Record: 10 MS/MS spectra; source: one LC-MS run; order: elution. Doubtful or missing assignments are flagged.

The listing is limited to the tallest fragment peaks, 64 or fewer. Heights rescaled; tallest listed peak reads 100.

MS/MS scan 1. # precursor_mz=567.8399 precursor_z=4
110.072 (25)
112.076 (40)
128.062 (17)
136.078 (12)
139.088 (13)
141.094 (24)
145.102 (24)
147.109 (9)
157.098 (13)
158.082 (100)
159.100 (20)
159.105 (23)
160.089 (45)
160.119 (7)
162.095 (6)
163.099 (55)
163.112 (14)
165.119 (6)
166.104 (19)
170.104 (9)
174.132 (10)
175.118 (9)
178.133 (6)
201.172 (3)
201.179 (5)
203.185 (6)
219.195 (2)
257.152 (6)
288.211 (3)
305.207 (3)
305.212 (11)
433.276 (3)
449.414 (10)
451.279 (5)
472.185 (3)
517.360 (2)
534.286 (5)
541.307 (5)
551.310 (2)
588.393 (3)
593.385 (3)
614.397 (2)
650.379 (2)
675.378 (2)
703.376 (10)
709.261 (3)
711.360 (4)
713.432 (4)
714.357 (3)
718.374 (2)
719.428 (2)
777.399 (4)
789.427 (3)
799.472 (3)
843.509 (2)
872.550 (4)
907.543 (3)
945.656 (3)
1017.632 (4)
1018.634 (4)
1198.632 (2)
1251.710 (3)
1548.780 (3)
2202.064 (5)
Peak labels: no assignments
Suggested sequence: no peptide assigned
Neutral mass: 2267.330 Da

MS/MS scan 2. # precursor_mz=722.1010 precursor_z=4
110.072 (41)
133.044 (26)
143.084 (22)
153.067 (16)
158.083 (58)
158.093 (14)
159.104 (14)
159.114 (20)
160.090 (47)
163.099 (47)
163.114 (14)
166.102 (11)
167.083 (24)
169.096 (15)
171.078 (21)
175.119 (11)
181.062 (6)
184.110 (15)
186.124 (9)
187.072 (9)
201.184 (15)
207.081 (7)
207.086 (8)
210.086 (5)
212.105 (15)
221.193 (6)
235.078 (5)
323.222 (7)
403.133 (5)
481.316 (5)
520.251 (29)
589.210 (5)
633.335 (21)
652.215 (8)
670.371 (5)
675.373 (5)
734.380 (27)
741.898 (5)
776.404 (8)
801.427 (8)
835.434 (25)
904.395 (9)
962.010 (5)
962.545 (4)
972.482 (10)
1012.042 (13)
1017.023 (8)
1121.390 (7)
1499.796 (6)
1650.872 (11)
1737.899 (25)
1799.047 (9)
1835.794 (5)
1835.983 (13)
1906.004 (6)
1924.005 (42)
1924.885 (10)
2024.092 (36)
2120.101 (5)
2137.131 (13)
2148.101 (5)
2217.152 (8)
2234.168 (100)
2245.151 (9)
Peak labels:
175.12  y1 +R
160.09  y3(2+) +GS
520.25  y6 +SGG
633.34  y7 +I
734.38  y8 +T
835.43  y9 +T
972.48  y10 +H
158.09  y1-NH3
110.07  imm(H)
133.04  imm(C(cam))
Suggested sequence: (+304.21)-M(+15.99)SGEC(+57.02)APNVSVSVSTSHTTISGGGSR (prob. 90%)
Calculated mass: 2884.3598 Da | Neutral mass: 2884.375 Da

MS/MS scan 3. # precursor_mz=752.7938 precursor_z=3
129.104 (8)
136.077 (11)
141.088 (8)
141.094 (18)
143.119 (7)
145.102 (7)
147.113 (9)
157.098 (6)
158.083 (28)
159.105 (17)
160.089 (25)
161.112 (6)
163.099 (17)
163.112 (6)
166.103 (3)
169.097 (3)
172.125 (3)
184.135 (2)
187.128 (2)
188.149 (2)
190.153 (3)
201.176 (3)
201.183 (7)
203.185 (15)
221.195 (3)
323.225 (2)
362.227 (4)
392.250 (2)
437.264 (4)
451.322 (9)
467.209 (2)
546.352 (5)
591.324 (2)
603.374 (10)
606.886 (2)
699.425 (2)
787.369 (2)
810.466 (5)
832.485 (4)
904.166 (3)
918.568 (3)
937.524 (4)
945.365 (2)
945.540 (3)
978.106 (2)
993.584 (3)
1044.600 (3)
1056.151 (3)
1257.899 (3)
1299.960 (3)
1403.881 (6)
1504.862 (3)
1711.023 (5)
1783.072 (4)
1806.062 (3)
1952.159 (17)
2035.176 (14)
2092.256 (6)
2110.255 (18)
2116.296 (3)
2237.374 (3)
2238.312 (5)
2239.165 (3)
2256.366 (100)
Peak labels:
451.32  y1 +K(+304.21)
606.89  y5(2+)
1711.02  y10
362.23  b1 +(+304.21)-G
546.35  b3 +LA
603.37  b4 +G
945.54  b7 +VEN
1044.60  b8 +V
1806.06  b12
2256.37  precursor
Suggested sequence: (+304.21)-GLAGVENVSELK(+304.21)K(+304.21) (prob. 90%)
Calculated mass: 2255.3617 Da | Neutral mass: 2255.360 Da

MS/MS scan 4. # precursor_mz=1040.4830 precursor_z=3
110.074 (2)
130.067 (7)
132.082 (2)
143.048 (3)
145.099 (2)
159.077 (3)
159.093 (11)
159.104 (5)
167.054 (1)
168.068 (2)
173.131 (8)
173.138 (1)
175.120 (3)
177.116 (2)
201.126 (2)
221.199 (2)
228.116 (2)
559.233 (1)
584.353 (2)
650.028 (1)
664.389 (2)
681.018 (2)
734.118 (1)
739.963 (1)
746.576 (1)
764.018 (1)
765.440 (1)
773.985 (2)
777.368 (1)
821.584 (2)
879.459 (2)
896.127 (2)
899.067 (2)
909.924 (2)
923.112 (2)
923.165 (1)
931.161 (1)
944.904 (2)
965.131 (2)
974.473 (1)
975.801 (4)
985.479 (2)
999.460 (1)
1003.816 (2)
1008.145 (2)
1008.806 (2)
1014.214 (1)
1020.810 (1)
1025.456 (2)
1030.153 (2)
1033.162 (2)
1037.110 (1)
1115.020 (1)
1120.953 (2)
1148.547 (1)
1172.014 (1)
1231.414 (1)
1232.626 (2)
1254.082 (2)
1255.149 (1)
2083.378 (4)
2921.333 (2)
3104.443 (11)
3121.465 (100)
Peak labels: no assignments
Suggested sequence: none found
Neutral mass: 3118.427 Da

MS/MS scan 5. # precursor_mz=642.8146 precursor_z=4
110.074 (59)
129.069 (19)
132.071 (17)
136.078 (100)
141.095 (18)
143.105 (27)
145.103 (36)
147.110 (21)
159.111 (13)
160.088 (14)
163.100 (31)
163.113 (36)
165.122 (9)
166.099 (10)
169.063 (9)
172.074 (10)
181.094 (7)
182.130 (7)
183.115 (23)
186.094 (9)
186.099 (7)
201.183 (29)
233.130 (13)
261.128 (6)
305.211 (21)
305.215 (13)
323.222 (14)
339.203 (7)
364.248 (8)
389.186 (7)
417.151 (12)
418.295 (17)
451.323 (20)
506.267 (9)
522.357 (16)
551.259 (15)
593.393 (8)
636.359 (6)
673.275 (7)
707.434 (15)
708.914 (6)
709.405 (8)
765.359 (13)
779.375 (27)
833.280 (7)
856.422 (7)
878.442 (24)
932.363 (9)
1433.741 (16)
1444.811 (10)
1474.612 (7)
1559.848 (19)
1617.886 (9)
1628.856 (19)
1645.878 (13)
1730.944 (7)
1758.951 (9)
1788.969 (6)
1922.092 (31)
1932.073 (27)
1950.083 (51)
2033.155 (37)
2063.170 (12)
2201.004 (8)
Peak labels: no assignments
Suggested sequence: none found
Neutral mass: 2567.229 Da

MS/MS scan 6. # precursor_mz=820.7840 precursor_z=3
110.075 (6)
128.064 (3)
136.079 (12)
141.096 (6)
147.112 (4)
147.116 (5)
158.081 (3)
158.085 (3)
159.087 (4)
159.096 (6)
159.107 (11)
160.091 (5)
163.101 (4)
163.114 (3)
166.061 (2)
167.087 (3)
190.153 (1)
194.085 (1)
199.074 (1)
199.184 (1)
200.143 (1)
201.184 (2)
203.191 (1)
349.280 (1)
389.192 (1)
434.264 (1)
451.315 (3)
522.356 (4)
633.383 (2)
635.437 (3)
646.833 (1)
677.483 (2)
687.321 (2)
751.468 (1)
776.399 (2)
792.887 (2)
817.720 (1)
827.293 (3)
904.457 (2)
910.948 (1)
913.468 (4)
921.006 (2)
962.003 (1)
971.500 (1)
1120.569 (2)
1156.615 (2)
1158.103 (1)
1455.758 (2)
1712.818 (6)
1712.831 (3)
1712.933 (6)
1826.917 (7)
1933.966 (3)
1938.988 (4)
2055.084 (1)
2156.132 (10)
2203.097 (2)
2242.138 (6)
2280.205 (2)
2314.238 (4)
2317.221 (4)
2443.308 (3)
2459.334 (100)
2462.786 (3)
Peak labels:
451.32  y1 +K(+304.21)
522.36  y2 +A
635.44  y3 +I
1712.93  y11
971.50  y13(2+) +ND
2055.08  y14 +L
633.38  b3 +(+304.21)-TLN
646.83  b8(2+)
792.89  b10(2+) +YE
1712.82  b11 +Q
913.47  b12(2+) +L
1938.99  b13 +I
904.46  b12-H2O(2+)
Suggested sequence: (+304.21)-TLNDMRQEYEQLIAK(+304.21) (prob. 90%)
Calculated mass: 2459.3304 Da | Neutral mass: 2459.330 Da

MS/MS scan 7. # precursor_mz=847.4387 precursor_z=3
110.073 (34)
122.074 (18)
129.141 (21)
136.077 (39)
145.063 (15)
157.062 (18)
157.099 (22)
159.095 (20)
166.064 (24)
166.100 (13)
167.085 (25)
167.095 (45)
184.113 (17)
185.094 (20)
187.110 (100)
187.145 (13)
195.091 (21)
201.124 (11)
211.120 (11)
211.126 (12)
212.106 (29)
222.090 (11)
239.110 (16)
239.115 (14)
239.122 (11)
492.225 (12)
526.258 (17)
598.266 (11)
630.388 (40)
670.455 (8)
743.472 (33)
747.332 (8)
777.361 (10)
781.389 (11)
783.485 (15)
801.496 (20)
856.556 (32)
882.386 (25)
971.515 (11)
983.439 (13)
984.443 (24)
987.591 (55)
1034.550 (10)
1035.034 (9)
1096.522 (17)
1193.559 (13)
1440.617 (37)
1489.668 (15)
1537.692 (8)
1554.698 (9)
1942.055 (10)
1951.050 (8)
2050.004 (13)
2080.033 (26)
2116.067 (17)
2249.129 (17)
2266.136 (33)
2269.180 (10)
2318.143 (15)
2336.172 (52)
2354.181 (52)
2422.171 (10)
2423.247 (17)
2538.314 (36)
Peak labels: no assignments
Suggested sequence: unidentified
Neutral mass: 2539.294 Da

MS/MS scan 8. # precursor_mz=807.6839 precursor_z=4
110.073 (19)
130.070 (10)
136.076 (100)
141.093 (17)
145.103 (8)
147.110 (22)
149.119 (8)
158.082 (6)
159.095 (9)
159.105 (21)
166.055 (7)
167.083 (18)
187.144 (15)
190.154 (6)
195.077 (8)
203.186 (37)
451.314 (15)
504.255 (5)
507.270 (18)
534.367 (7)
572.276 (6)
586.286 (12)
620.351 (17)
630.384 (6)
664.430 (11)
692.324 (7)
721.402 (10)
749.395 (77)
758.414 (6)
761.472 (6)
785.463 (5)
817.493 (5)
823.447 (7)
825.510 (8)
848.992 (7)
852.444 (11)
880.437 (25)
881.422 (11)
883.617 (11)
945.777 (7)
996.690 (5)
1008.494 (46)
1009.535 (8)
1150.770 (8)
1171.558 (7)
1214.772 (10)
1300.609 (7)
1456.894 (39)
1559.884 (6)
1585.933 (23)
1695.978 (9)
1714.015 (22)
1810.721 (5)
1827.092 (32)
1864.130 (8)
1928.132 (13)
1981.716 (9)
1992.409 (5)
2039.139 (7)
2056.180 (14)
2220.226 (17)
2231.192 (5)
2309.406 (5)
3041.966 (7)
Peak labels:
451.31  y1 +K(+304.21)
883.62  y2 +K(+304.21)
996.69  y3 +L
534.37  y4(2+) +A
1214.77  y5 +M(+15.99)
664.43  y6(2+) +L
1456.89  y7 +E
1585.93  y8 +E
1714.02  y9 +Q
1827.09  y10 +L
1928.13  y11 +T
2220.23  y13 +YE
507.27  b2 +(+304.21)-SD
620.35  b3 +L
749.40  b4 +E
880.44  b5 +M
1008.49  b6 +Q
1171.56  b7 +Y
1300.61  b8 +E
1150.77  y5-CH4SO
1695.98  y9-H2O
848.99  y9-NH3(2+)
1864.13  y11-CH4SO
2039.14  y12-H2O
721.40  a4
852.44  a5
136.08  imm(Y)
Suggested sequence: (+304.21)-SDLEMQYETLQEELM(+15.99)ALK(+304.21)K(+304.21) (prob. 99%)
Calculated mass: 3226.7233 Da | Neutral mass: 3226.706 Da

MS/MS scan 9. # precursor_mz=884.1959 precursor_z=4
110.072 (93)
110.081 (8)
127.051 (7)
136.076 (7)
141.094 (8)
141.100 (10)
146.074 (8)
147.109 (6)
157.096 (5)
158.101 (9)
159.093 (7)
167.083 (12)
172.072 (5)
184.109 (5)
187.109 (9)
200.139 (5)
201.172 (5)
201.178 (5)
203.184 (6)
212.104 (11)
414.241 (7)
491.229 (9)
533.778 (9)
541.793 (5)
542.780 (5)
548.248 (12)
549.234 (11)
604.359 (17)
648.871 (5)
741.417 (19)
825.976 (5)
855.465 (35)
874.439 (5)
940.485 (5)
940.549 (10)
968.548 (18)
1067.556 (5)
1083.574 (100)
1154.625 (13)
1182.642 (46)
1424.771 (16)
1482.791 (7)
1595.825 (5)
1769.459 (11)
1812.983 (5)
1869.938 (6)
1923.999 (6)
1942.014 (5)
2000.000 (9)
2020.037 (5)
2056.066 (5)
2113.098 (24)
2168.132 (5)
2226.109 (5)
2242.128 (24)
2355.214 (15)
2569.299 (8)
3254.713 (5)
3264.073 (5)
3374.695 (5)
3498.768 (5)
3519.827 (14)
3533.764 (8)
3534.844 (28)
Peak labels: no assignments
Suggested sequence: not identified
Neutral mass: 3532.754 Da

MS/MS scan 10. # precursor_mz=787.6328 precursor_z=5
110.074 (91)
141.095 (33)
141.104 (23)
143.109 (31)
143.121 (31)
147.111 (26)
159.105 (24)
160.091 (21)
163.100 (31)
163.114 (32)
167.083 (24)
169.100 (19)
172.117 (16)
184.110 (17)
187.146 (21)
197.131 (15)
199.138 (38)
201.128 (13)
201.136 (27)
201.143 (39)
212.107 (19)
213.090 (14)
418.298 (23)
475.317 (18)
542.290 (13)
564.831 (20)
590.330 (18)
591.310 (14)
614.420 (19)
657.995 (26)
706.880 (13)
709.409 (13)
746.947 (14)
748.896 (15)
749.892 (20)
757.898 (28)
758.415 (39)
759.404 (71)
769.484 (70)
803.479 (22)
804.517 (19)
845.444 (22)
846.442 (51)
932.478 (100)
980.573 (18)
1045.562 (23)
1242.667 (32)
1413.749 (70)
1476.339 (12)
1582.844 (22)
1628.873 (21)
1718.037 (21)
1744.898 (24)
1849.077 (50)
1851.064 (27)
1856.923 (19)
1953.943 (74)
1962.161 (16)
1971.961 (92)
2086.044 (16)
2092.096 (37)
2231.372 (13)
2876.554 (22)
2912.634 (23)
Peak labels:
590.33  y5
758.42  y7 +PA
845.44  y8 +S
932.48  y9 +S
1045.56  y10 +L
1851.06  y14
418.30  b1 +(+304.21)-I
769.48  b4 +ITH
980.57  b6 +PN
706.88  b10(2+)
614.42  b3-H2O
748.90  b11-NH3(2+)
1953.94  b15-NH3
1628.87  b24-NH3(2+)
110.07  imm(H)
Suggested sequence: (+304.21)-IITHPNFNGNTLDNDIM(+15.99)LIK(+304.21)LSSPATLNSR (prob. 90%)
Calculated mass: 3933.1243 Da | Neutral mass: 3933.128 Da

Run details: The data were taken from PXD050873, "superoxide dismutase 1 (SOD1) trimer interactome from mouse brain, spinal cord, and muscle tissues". organism=Mus musculus. Sample conditions: genotype: wild type; material: skeletal muscle; extract: bead-bound proteins from SOD1 pull-down. The sample was digested using trypsin. The mass spectrometer was 5800 TOF/TOF.